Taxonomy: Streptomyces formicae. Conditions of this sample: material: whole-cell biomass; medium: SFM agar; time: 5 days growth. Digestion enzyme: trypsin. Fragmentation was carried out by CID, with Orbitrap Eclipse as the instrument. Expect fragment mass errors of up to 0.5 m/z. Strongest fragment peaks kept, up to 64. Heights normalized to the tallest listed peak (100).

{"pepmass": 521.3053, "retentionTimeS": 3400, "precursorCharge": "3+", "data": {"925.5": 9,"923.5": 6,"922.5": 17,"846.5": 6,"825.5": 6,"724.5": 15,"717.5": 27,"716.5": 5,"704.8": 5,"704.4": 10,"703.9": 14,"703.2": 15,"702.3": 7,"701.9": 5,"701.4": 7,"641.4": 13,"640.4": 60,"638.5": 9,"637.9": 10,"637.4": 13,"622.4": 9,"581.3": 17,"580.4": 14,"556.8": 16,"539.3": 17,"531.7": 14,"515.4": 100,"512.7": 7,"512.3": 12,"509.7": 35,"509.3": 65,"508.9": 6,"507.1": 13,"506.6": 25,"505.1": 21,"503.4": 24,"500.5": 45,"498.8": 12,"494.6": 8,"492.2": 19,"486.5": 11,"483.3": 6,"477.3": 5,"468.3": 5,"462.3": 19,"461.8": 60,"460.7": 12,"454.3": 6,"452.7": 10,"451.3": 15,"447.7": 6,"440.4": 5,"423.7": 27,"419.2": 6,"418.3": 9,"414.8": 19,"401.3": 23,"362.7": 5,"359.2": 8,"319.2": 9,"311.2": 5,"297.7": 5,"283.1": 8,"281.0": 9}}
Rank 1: [TMTpro]-YATPTSHVLIR, 0.99
Formula: C65[13C]7H117N17[15N]2O19
Matched intensity: 46%
Species: Streptomyces formicae
Identified fragments:
  401.3 y3
  500.5 y4
  637.4 y5
  319.2 y5^2
  724.5 y6
  362.7 y6^2
  825.5 y7
  922.5 y8
  461.8 y8^2
  512.3 y9^2
  468.3 b1
  539.3 b2
  640.4 b3
  925.5 b6
  531.7 b7^2
  581.3 b8^2
  637.9 b9^2
  622.4 b3-18
  454.3 b6-18^2
  515.4 parent-18^3
  641.4 b3 13C
  923.5 y8 13C